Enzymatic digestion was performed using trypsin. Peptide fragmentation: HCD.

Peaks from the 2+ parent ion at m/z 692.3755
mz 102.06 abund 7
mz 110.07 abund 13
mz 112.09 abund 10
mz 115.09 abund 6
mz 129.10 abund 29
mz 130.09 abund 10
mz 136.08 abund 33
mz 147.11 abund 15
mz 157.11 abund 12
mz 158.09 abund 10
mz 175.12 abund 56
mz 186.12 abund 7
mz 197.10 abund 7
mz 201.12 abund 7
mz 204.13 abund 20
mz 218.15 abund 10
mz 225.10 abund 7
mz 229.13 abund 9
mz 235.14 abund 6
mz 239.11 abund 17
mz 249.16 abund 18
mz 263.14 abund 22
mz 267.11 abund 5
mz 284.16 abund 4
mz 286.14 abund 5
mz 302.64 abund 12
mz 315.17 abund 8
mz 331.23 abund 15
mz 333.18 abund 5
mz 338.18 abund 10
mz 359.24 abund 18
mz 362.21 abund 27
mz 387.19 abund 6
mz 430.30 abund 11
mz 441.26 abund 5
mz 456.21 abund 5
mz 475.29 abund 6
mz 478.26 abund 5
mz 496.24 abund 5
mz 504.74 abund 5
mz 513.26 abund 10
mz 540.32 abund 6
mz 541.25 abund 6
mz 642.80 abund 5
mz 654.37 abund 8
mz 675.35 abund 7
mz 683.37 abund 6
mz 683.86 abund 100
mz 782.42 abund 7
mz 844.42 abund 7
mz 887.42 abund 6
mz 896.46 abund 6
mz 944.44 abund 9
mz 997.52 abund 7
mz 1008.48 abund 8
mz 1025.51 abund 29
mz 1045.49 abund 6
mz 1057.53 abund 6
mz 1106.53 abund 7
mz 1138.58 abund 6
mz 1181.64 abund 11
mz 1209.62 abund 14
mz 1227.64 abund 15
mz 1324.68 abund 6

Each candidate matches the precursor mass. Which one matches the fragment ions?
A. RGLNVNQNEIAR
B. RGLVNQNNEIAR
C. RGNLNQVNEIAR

The peptide is RGLNVNQNEIAR (A).

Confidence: firm
Peak labels:
175.12: y1
359.24: y3
844.42: y7
1057.53: y9
1227.64: y11
441.26: b4
540.32: b5
654.37: b6
782.42: b7
896.46: b8
1025.51: b9
513.26: b9(2+)
1138.58: b10
1209.62: b11
157.11: y1-H2O
158.09: y1-NH3
229.13: y2-NH3
197.10: b2-NH3
1008.48: b9-NH3
504.74: b9-NH3(2+)
997.52: a9
683.37: p-H2O(2+)
683.86: p-NH3(2+)
102.06: immonium E
112.09: immonium R-NH3